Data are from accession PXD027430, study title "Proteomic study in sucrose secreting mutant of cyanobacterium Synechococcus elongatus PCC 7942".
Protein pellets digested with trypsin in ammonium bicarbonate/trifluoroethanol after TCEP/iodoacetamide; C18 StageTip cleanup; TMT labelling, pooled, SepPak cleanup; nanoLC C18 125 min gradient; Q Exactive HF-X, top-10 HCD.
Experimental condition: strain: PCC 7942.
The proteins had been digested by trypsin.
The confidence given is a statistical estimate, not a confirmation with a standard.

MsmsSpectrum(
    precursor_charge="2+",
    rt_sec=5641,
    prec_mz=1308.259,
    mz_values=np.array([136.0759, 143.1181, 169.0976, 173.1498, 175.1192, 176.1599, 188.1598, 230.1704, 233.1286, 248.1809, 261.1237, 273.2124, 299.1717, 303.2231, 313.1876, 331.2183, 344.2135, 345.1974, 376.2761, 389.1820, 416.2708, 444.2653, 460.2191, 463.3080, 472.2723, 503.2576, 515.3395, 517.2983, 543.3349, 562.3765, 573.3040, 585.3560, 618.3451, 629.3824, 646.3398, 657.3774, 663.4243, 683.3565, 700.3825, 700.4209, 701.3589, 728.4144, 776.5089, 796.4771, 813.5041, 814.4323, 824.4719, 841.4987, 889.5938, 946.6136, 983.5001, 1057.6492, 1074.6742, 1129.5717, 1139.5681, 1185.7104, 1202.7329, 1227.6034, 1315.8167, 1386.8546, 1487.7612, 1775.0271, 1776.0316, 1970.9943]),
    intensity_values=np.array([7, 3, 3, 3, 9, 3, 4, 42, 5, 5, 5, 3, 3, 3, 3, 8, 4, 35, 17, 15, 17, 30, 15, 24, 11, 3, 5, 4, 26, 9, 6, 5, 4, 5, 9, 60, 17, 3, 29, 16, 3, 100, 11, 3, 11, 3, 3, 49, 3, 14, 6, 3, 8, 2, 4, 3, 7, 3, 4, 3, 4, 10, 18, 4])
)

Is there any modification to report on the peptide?
Yes. Present: a TMT 6/10/11-plex tag on the N-terminus and a TMT 6/10/11-plex tag on K20.

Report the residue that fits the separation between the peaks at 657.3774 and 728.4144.
The separation is 71.0370, consistent with alanine (A) at residue mass 71.0371.

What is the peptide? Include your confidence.
(tmt)-DVVNAIPYQAIQQGLLTVSK(tmt)
Confidence: 0.99
Next best: none close

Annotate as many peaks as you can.
y1 = 376.2761, y2 = 463.3080, y3 = 562.3765, y4 = 663.4243, y5 = 776.5089, y6 = 889.5938, y7 = 946.6136, y8 = 1074.6742, y9 = 1202.7329, y10 = 1315.8167, y11 = 1386.8546, y14 = 1775.0271, b1 = 345.1974, b2 = 444.2653, b3 = 543.3349, b4 = 657.3774, b5 = 728.4144, b6 = 841.4987, y8-NH3 = 1057.6492, y9-NH3 = 1185.7104, b6-NH3 = 824.4719, a2 = 416.2708, a3 = 515.3395, a4 = 629.3824, a5 = 700.4209, a6 = 813.5041, int PY-CO = 233.1286, int PY = 261.1237, int NAI = 299.1717, int VVN = 313.1876, int PYQ = 389.1820, int PYQA = 460.2191, int PYQAI = 573.3040, int PYQAIQ = 701.3589, Imm-Y = 136.0759, cleaved tag = 230.1704, y14 13C = 1776.0316